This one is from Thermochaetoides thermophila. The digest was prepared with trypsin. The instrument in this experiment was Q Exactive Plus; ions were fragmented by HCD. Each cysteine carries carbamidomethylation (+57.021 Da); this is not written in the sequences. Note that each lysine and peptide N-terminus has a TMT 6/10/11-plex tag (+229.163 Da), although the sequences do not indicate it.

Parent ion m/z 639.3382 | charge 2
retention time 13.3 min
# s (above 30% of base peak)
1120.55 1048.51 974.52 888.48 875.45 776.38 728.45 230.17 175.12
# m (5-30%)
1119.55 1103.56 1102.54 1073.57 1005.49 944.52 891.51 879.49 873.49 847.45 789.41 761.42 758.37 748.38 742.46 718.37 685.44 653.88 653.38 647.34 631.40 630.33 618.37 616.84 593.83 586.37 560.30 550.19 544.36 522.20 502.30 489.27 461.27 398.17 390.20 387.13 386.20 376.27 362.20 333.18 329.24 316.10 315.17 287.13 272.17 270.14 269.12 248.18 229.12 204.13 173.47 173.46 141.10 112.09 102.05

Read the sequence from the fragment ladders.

Precursor m/z = 639.3382, charge = 2+, neutral mass = 1276.662 Da.

y series (read from the C-terminus; start 19.018, water plus a proton):
y1 175.12: +156.10 = R
y(n) 502.30: +327.18 = an unread stretch
y(n) 718.37: +216.07 = a gap that may be D + T, or E + S (this step gives no order)
y(n) 789.41: +71.04 = A
y(n) 888.48: +99.07 = V
From the last y ion to the whole peptide (MH+): 389.19 = C(+57.02) with the terminal +229.16

b ions read from the N-terminal end; the starting point is a proton (1.007):
b1 390.20: +389.19 = C(+57.02) with the terminal +229.16
b2 489.27: +99.07 = V
b3 560.30: +71.03 = A
b4 647.34: +87.04 = S
b5 776.38: +129.04 = E
b6 875.45: +99.07 = V
b7 974.52: +99.07 = V
b8 1103.56: +129.04 = E
Interval from the last b ion to the full peptide (MH+ less H2O): 156.10 = R

matched_peptide = CVASEVVER; calculated_mass = 1276.665 Da.

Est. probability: 99%
Peak assignments: 175.12 y1 +R | 502.30 y4 +VVE | 718.37 y6 +SE | 789.41 y7 +A | 888.48 y8 +V | 390.20 b1 +C | 489.27 b2 +V | 560.30 b3 +A | 647.34 b4 +S | 776.38 b5 +E | 875.45 b6 +V | 974.52 b7 +V | 1103.56 b8 +E | 287.13 y2-NH3 | 386.20 y3-NH3 | 758.37 b5-H2O | 362.20 a1 | 461.27 a2 | 748.38 a5 | 847.45 a6 | 630.33 p-H2O++ | 229.12 internal EV | 102.05 Imm-E | 112.09 Imm-R-NH3 | 230.17 tag ion